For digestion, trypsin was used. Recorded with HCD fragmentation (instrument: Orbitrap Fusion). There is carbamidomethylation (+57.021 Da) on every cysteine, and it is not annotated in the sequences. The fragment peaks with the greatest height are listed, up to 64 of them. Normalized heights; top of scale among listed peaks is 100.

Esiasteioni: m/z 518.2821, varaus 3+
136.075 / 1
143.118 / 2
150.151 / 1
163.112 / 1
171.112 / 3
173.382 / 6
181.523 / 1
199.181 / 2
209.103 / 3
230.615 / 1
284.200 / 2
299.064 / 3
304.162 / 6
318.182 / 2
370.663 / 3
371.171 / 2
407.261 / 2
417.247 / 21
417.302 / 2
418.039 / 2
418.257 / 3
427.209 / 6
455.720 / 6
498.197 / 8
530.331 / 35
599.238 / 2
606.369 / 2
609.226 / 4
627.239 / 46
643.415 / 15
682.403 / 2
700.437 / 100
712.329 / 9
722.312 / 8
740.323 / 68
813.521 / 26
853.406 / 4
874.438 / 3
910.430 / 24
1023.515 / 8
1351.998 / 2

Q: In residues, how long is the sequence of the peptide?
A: Its length is 14 residues.

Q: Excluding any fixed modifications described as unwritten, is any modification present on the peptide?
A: None.

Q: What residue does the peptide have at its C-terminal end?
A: Arginine, written R.

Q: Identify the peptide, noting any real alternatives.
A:
1) HASSDELLGLLLER: very high, 99%

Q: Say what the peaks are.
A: LG-CO internal (143.12); LG internal (171.11); b(2) (209.10); LLG internal (284.20); y(2) (304.16); b(7)++ (370.66); y(7)++ (407.26); y(3) (417.25); b(8)++ (427.21); b(9)++ (455.72); b(5) (498.20); y(4) (530.33); b(6)-H2O (609.23); b(6) (627.24); y(5) (643.42); y(6) (700.44); a(7) (712.33); b(7)-H2O (722.31); b(7) (740.32); y(7) (813.52); b(8) (853.41); b(9) (910.43); b(10) (1023.52)

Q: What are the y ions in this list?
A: y2, y3, y4, y5, y6 and y7.